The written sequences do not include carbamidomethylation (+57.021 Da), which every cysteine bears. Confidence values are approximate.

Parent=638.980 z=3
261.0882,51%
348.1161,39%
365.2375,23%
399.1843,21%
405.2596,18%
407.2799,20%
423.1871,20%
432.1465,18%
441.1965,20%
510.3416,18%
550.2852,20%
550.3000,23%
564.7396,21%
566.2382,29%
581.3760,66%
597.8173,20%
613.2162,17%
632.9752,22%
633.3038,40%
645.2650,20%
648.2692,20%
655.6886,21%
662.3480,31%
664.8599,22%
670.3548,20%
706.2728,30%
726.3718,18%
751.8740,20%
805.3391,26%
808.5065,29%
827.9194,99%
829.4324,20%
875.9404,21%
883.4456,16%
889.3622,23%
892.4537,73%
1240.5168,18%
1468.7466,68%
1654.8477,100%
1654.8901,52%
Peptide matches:
* MESVEELCENIALIHK - 99%
Modified residues: only the fixed ones | Monoisotopic mass: 1913.9227 Da | Bond coverage: 8 of 15 | From protein: ABC-2 type transport system ATP-binding protein (SAMN05444388_102630, A0A1M5JP56) | Residues: 192-207 | Precursor neutral mass: 1913.918 Da | Order taken from the database: E6-E9, N10-I11, L13-K16
Assignments: [(261.09, "b2"), (348.12, "b3"), (510.34, "y4"), (581.38, "y5"), (632.98, "precursor-H2O^3"), (633.30, "precursor-NH3^3"), (670.35, "y11^2"), (726.37, "y12-NH3^2"), (808.51, "y7"), (827.92, "y14^2"), (883.45, "y15-H2O^2"), (892.45, "y15^2"), (1468.75, "y12"), (1654.85, "y14")]

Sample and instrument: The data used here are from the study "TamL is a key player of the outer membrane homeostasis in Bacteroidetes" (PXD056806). Organism: Flavobacterium johnsoniae. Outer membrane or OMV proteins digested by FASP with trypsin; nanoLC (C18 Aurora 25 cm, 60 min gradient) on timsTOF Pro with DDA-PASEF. Experimental condition: medium: CYE medium. Cleaved with trypsin. The mass spectrometer used for acquisition was timsTOF Pro.